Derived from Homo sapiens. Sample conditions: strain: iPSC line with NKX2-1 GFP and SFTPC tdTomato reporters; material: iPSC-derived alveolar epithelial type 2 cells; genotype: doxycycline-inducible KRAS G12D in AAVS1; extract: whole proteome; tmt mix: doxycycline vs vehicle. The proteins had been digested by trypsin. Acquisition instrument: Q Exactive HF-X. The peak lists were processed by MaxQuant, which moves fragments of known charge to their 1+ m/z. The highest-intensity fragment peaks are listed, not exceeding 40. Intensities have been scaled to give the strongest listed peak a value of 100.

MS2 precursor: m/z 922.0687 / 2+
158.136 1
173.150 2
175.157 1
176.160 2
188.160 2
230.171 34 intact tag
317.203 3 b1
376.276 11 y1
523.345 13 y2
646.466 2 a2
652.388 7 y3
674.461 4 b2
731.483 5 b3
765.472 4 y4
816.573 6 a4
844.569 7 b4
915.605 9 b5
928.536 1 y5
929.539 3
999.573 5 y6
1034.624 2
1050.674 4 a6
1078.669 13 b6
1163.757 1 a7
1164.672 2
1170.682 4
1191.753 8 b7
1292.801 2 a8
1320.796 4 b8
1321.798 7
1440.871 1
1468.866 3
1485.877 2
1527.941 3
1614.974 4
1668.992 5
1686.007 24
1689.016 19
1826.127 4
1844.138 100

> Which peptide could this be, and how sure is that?
(+229.16)-SK(+229.16)GIAYIEFK(+229.16) (prob. 0.99)

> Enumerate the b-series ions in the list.
b1, b2, b3, b4, b5, b6, b7 and b8.

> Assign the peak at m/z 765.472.
The signal at m/z 765.472 is annotated y4: the last 4 residues (IEFK), charge 1+.